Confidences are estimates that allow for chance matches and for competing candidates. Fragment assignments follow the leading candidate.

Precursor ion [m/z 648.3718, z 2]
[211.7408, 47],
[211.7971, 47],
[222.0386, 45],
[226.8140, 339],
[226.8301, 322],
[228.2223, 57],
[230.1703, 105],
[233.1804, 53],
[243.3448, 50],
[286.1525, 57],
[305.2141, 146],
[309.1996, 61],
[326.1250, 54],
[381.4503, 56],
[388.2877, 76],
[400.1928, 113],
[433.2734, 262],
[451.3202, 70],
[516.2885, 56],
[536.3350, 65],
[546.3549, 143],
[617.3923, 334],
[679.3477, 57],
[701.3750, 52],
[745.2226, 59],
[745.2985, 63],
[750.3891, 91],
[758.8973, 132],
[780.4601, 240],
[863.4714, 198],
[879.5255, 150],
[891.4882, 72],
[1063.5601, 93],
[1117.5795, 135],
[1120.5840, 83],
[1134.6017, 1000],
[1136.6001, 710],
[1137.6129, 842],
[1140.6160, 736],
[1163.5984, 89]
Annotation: {"y4": 516.2885, "y5": 679.3477, "y6": 750.3891, "y7": 863.4714, "b1": 433.2734, "b2": 546.3549, "b3": 617.3923, "b4": 780.4601, "b5": 879.5255, "y2-NH3": 286.1525, "y3-NH3": 400.1928, "whole tag": 305.2141}
Hits:
1) [TMTpro]-QLAYVNQR | 99%
Mods: a TMTpro tag on the N-terminus | Formula: C51[13C]7H95N15[15N]2O16 | Theoretical neutral mass: 1294.7318 Da | Precursor mass error: -2.1 ppm | Bond coverage: 5 of 7 | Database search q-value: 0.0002 | Residues whose order the peaks leave open: N6-R8

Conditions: Proteins were subjected to digestion with trypsin. The experiment used Orbitrap Fusion Lumos as its mass spectrometer.